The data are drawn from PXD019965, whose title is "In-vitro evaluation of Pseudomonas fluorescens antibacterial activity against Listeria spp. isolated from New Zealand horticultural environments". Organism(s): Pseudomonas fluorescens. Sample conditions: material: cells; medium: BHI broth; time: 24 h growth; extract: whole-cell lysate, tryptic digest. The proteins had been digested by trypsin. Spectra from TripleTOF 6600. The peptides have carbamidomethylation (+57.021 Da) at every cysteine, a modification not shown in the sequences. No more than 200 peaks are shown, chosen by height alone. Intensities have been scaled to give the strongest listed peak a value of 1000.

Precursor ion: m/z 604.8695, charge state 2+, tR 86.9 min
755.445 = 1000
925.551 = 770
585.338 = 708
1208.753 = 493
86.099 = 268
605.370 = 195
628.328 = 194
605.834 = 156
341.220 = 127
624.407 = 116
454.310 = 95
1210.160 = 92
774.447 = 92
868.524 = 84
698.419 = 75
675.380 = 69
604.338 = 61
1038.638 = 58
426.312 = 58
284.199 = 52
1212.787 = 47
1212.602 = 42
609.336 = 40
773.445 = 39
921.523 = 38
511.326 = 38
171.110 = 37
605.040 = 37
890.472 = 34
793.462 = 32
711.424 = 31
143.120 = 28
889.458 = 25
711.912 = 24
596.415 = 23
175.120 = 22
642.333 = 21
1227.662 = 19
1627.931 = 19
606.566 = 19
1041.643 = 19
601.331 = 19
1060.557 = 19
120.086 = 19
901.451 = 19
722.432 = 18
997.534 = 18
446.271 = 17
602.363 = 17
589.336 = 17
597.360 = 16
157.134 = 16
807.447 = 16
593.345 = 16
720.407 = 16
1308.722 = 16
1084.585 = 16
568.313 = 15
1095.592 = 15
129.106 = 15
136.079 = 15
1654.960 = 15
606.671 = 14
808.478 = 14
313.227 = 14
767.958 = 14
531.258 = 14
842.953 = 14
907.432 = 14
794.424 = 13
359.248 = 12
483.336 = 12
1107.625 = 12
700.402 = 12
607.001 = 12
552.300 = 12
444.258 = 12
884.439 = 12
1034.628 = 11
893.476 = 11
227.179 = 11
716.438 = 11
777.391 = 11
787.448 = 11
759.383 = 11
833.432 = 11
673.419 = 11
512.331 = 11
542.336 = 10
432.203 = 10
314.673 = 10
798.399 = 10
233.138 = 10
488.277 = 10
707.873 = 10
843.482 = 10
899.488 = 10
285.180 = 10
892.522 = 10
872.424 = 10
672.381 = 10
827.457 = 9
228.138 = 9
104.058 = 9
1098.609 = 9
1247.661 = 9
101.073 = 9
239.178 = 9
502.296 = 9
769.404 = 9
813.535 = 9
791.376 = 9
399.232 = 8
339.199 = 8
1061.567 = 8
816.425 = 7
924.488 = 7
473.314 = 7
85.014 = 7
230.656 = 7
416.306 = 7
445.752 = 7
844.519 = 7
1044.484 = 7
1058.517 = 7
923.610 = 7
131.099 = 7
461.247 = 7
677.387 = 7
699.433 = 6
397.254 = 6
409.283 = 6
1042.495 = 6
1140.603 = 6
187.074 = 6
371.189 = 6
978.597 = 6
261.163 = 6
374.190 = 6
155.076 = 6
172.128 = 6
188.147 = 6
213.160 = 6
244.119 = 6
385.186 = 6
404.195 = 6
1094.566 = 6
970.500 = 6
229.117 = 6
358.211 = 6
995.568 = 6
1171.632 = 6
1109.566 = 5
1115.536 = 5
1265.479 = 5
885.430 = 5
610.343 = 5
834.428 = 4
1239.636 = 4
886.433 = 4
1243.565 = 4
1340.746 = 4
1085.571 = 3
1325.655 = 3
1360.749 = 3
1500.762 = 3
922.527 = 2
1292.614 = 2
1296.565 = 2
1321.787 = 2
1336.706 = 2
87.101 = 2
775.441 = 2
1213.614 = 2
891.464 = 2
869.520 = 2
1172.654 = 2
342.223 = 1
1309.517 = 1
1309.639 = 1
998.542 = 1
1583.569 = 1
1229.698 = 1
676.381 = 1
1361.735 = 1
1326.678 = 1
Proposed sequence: GIIGLGLPEAIR
Assignment confidence: 99%
Lower-ranked matches: none in contention
Precursor error: -3.6 ppm | Explained intensity: 55% | Bonds covered: 9 of 11 | Measured neutral mass: 1207.724 Da | Residues whose order the peaks leave open: G1-I2, A10-I11
Peak identities:
  86.099 Imm-L/I
  87.101 Imm-L/I isotope
  143.120 a2
  171.110 b2
  175.120 y1
  227.179 int. II
  284.199 b3
  313.227 a4
  341.220 b4
  342.223 b4 isotope
  359.248 y3
  426.312 a5
  454.310 b5
  488.277 y4
  511.326 b6
  512.331 b6 isotope
  568.313 y5-NH3
  585.338 y5
  596.415 a7
  624.407 b7
  698.419 y6
  755.445 y7
  868.524 y8
  869.520 y8 isotope
  925.551 y9
  1034.628 b11
  1038.638 y10
Another precursor seems to contribute: M(ox)LDLKPADGTLYYFVGSDKLR/4 at m/z 605.32, with y6 675.380, y7 774.447, y8 921.523, b10 1058.517, y9 1084.585